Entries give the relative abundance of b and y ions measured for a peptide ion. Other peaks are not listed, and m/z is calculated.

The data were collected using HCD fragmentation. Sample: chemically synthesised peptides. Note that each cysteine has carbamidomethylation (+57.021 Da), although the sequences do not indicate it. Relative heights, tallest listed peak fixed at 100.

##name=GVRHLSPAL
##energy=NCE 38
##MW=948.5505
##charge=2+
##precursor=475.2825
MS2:
mz 132.102; int 15; assignment y1
mz 157.097; int 13; assignment b2
mz 203.139; int 18; assignment y2
mz 225.632; int 8; assignment b4²⁺
mz 282.174; int 17; assignment b5²⁺
mz 300.192; int 55; assignment y3
mz 313.198; int 58; assignment b3
mz 325.690; int 76; assignment b6²⁺
mz 374.217; int 45; assignment b7²⁺
mz 387.224; int 7; assignment y4
mz 409.735; int 5; assignment b8²⁺
mz 450.257; int 77; assignment b4
mz 500.308; int 2; assignment y5
mz 563.341; int 32; assignment b5
mz 650.373; int 100; assignment b6
mz 747.426; int 1; assignment b7
mz 793.468; int 5; assignment y7
mz 818.463; int 12; assignment b8
//

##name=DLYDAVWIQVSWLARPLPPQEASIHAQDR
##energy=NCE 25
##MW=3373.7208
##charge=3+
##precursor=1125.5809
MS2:
mz 175.119; int 14; assignment y1
mz 229.118; int 13; assignment b2
mz 392.182; int 6; assignment b3
mz 507.209; int 13; assignment b4
mz 578.246; int 28; assignment b5
mz 626.300; int 4; assignment y5
mz 626.307; int 4; assignment y11²⁺
mz 674.834; int 21; assignment y12²⁺
mz 677.314; int 23; assignment b6
mz 857.953; int 10; assignment y15²⁺
mz 863.393; int 15; assignment b7
mz 893.471; int 15; assignment y16²⁺
mz 897.454; int 4; assignment y8
mz 950.013; int 7; assignment y17²⁺
mz 957.499; int 5; assignment b16²⁺
mz 976.477; int 14; assignment b8
mz 1043.053; int 14; assignment y18²⁺
mz 1086.569; int 38; assignment y19²⁺
mz 1104.536; int 8; assignment b9
mz 1136.103; int 19; assignment y20²⁺
mz 1200.133; int 57; assignment y21²⁺
mz 1203.604; int 6; assignment b10
mz 1256.675; int 54; assignment y22²⁺
mz 1348.660; int 10; assignment y12
mz 1349.714; int 100; assignment y23²⁺
mz 1399.248; int 27; assignment y24²⁺
mz 1434.767; int 8; assignment y25²⁺
mz 1461.745; int 7; assignment y13
mz 1492.281; int 11; assignment y26²⁺
//

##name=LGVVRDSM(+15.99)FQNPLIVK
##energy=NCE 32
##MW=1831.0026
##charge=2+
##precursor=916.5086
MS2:
mz 147.113; int 37; assignment y1
mz 246.181; int 39; assignment y2
mz 270.181; int 6; assignment b3
mz 359.265; int 20; assignment y3
mz 511.260; int 4; assignment b9²⁺
mz 525.351; int 7; assignment b5
mz 569.402; int 25; assignment y5
mz 575.290; int 18; assignment b10²⁺
mz 632.311; int 100; assignment b11²⁺
mz 640.378; int 7; assignment b6
mz 680.838; int 40; assignment b12²⁺
mz 737.380; int 14; assignment b13²⁺
mz 793.922; int 7; assignment b14²⁺
mz 874.445; int 18; assignment b8
mz 1021.514; int 12; assignment b9
mz 1149.572; int 17; assignment b10
mz 1263.615; int 67; assignment b11
mz 1473.752; int 16; assignment b13
mz 1586.836; int 13; assignment b14
//

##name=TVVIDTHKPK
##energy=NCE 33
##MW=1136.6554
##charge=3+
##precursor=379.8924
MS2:
mz 147.113; int 24; assignment y1
mz 201.123; int 57; assignment b2
mz 244.166; int 39; assignment y2
mz 255.163; int 6; assignment y4²⁺
mz 300.192; int 5; assignment b3
mz 305.687; int 15; assignment y5²⁺
mz 363.201; int 28; assignment y6²⁺
mz 372.261; int 29; assignment y3
mz 419.743; int 52; assignment y7²⁺
mz 469.277; int 43; assignment y8²⁺
mz 509.319; int 17; assignment y4
mz 610.367; int 31; assignment y5
mz 725.394; int 100; assignment y6
mz 838.478; int 28; assignment y7
//

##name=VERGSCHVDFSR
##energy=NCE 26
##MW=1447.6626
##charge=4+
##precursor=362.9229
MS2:
mz 175.119; int 4; assignment y1
mz 193.113; int 1; assignment b3²⁺
mz 229.118; int 1; assignment b2
mz 262.151; int 4; assignment y2
mz 312.161; int 1; assignment y5²⁺
mz 380.690; int 5; assignment y6²⁺
mz 407.524; int 11; assignment y10³⁺
mz 409.219; int 20; assignment y3
mz 413.685; int 8; assignment b7²⁺
mz 450.539; int 100; assignment y11³⁺
mz 460.706; int 1; assignment y7²⁺
mz 520.733; int 2; assignment b9²⁺
mz 524.246; int 49; assignment y4
mz 532.733; int 3; assignment y9²⁺
mz 623.315; int 25; assignment y5
mz 689.304; int 2; assignment b6
mz 760.374; int 1; assignment y6
//

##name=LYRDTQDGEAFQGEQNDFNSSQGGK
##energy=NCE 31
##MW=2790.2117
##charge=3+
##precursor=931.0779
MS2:
mz 147.113; int 15; assignment y1
mz 204.134; int 17; assignment y2
mz 261.156; int 76; assignment y3
mz 389.214; int 26; assignment y4
mz 433.256; int 16; assignment b3
mz 476.246; int 46; assignment y5
mz 539.744; int 18; assignment b9²⁺
mz 563.278; int 54; assignment y6
mz 575.262; int 25; assignment b10²⁺
mz 677.321; int 49; assignment y7
mz 777.389; int 34; assignment b6
mz 824.390; int 49; assignment y8
mz 892.416; int 64; assignment b7
mz 939.417; int 31; assignment y9
mz 949.437; int 36; assignment b8
mz 1053.460; int 40; assignment y10
mz 1078.480; int 100; assignment b9
mz 1149.517; int 88; assignment b10
mz 1181.518; int 22; assignment y11
mz 1296.585; int 45; assignment b11
mz 1367.582; int 51; assignment y13
mz 1424.644; int 24; assignment b12
//

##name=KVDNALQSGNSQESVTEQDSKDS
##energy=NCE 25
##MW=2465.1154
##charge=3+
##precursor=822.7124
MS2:
mz 106.050; int 4; assignment y1
mz 221.077; int 16; assignment y2
mz 228.171; int 3; assignment b2
mz 343.198; int 8; assignment b3
mz 349.172; int 18; assignment y3
mz 385.214; int 3; assignment b7²⁺
mz 436.204; int 22; assignment y4
mz 455.193; int 10; assignment y8²⁺
mz 457.241; int 5; assignment b4
mz 504.728; int 4; assignment y9²⁺
mz 514.262; int 5; assignment b10²⁺
mz 528.278; int 15; assignment b5
mz 551.231; int 32; assignment y5
mz 557.778; int 22; assignment b11²⁺
mz 621.807; int 6; assignment b12²⁺
mz 641.362; int 37; assignment b6
mz 679.289; int 29; assignment y6
mz 686.329; int 25; assignment b13²⁺
mz 720.310; int 5; assignment y13²⁺
mz 729.845; int 8; assignment b14²⁺
mz 769.420; int 42; assignment b7
mz 808.332; int 30; assignment y7
mz 829.903; int 10; assignment b16²⁺
mz 849.358; int 6; assignment y16²⁺
mz 856.452; int 11; assignment b8
mz 894.424; int 3; assignment b17²⁺
mz 909.380; int 100; assignment y8
mz 913.474; int 9; assignment b9
mz 1008.448; int 24; assignment y9
mz 1027.517; int 16; assignment b10
mz 1095.480; int 50; assignment y10
mz 1114.549; int 14; assignment b11
mz 1181.044; int 6; assignment b22²⁺
mz 1224.523; int 34; assignment y11
mz 1242.607; int 5; assignment b12
mz 1352.581; int 6; assignment y12
mz 1371.650; int 7; assignment b13
mz 1458.682; int 4; assignment b14
mz 1557.750; int 5; assignment b15
//

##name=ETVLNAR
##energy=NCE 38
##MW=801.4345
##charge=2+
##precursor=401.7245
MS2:
mz 175.119; int 48; assignment y1
mz 231.098; int 5; assignment b2
mz 246.156; int 20; assignment y2
mz 360.199; int 59; assignment y3
mz 473.283; int 100; assignment y4
mz 572.352; int 41; assignment y5
mz 673.399; int 6; assignment y6
//

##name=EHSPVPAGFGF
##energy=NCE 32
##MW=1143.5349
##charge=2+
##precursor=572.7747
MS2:
mz 166.086; int 100; assignment y1
mz 223.108; int 42; assignment y2
mz 267.109; int 23; assignment b2
mz 354.141; int 21; assignment b3
mz 370.176; int 5; assignment y3
mz 388.190; int 4; assignment b8²⁺
mz 451.194; int 4; assignment b4
mz 550.262; int 38; assignment b5
mz 595.287; int 24; assignment y6
mz 718.352; int 5; assignment b7
mz 775.373; int 34; assignment b8
mz 922.442; int 11; assignment b9
//

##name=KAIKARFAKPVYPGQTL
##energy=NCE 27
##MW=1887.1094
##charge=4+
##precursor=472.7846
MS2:
mz 132.102; int 99; assignment y1
mz 200.139; int 6; assignment b2
mz 233.150; int 63; assignment y2
mz 313.223; int 6; assignment b3
mz 371.241; int 2; assignment b10³⁺
mz 404.264; int 8; assignment b11³⁺
mz 441.318; int 2; assignment b4
mz 443.785; int 5; assignment b8²⁺
mz 458.619; int 21; assignment b12³⁺
mz 490.970; int 6; assignment b13³⁺
mz 507.832; int 14; assignment b9²⁺
mz 509.977; int 65; assignment b14³⁺
mz 515.282; int 4; assignment y5
mz 552.663; int 100; assignment b15³⁺
mz 586.346; int 65; assignment b16³⁺
mz 587.345; int 6; assignment y16³⁺
mz 605.893; int 8; assignment b11²⁺
mz 687.424; int 41; assignment b12²⁺
mz 764.462; int 11; assignment b14²⁺
mz 828.491; int 9; assignment b15²⁺
mz 886.562; int 4; assignment b8
//

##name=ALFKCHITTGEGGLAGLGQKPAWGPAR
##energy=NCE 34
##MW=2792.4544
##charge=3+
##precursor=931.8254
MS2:
mz 175.119; int 8; assignment y1
mz 185.128; int 11; assignment b2
mz 332.197; int 3; assignment b3
mz 343.209; int 3; assignment y3
mz 400.230; int 14; assignment y4
mz 441.751; int 4; assignment y8²⁺
mz 534.291; int 4; assignment y10²⁺
mz 586.310; int 8; assignment y5
mz 590.833; int 2; assignment y11²⁺
mz 619.344; int 6; assignment y12²⁺
mz 620.323; int 7; assignment b5
mz 629.816; int 3; assignment b11²⁺
mz 654.862; int 6; assignment y13²⁺
mz 657.347; int 5; assignment y6
mz 658.327; int 5; assignment b12²⁺
mz 686.838; int 11; assignment b13²⁺
mz 743.380; int 6; assignment b14²⁺
mz 754.399; int 100; assignment y7
mz 757.381; int 9; assignment b6
mz 768.426; int 3; assignment y16²⁺
mz 778.898; int 3; assignment b15²⁺
mz 807.409; int 3; assignment b16²⁺
mz 861.458; int 4; assignment y18²⁺
mz 870.465; int 13; assignment b7
mz 882.494; int 14; assignment y8
mz 911.982; int 2; assignment y19²⁺
mz 962.505; int 7; assignment y20²⁺
mz 1010.553; int 8; assignment y9
mz 1019.047; int 5; assignment y21²⁺
mz 1020.538; int 4; assignment b20²⁺
mz 1067.574; int 32; assignment y10
mz 1072.561; int 3; assignment b9
mz 1087.577; int 4; assignment y22²⁺
mz 1167.592; int 4; assignment y23²⁺
mz 1180.659; int 4; assignment y11
mz 1237.680; int 20; assignment y12
mz 1308.717; int 13; assignment y13
mz 1372.668; int 4; assignment b13
mz 1485.752; int 3; assignment b14
mz 1535.844; int 3; assignment y16
//

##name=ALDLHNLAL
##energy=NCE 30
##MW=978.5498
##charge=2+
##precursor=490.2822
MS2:
mz 132.102; int 75; assignment y1
mz 185.128; int 34; assignment b2
mz 203.139; int 32; assignment y2
mz 300.155; int 9; assignment b3
mz 332.674; int 9; assignment b6²⁺
mz 389.216; int 10; assignment b7²⁺
mz 413.239; int 1; assignment b4
mz 424.735; int 1; assignment b8²⁺
mz 454.764; int 1; assignment y8²⁺
mz 550.298; int 15; assignment b5
mz 567.325; int 10; assignment y5
mz 664.341; int 100; assignment b6
mz 680.409; int 5; assignment y6
mz 777.425; int 90; assignment b7
mz 795.436; int 36; assignment y7
mz 848.462; int 59; assignment b8
mz 908.520; int 3; assignment y8
//

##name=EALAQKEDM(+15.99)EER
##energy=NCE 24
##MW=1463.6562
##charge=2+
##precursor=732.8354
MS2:
mz 175.119; int 30; assignment y1
mz 201.087; int 33; assignment b2
mz 304.162; int 52; assignment y2
mz 314.171; int 53; assignment b3
mz 385.208; int 30; assignment b4
mz 433.204; int 4; assignment y3
mz 476.706; int 4; assignment y7²⁺
mz 513.267; int 32; assignment b5
mz 540.735; int 25; assignment y8²⁺
mz 576.253; int 97; assignment y9²⁺
mz 580.240; int 50; assignment y4
mz 632.796; int 100; assignment y10²⁺
mz 641.362; int 14; assignment b6
mz 668.314; int 62; assignment y11²⁺
mz 695.266; int 36; assignment y5
mz 770.404; int 23; assignment b7
mz 824.309; int 93; assignment y6
mz 885.431; int 44; assignment b8
mz 952.404; int 95; assignment y7
mz 1080.463; int 49; assignment y8
mz 1151.500; int 34; assignment y9
mz 1161.509; int 28; assignment b10
mz 1264.584; int 4; assignment y10
mz 1290.552; int 17; assignment b11
//

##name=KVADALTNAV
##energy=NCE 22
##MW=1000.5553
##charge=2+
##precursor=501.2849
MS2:
mz 118.086; int 30; assignment y1
mz 189.123; int 26; assignment y2
mz 228.171; int 3; assignment b2
mz 299.208; int 6; assignment b3
mz 299.682; int 2; assignment b6²⁺
mz 303.166; int 9; assignment y3
mz 350.205; int 4; assignment b7²⁺
mz 404.214; int 13; assignment y4
mz 407.227; int 28; assignment b8²⁺
mz 414.235; int 6; assignment b4
mz 442.745; int 100; assignment b9²⁺
mz 485.272; int 11; assignment b5
mz 517.298; int 3; assignment y5
mz 588.335; int 1; assignment y6
mz 598.356; int 35; assignment b6
mz 699.404; int 18; assignment b7
mz 703.362; int 1; assignment y7
mz 774.399; int 1; assignment y8
mz 813.446; int 44; assignment b8
mz 884.484; int 40; assignment b9
//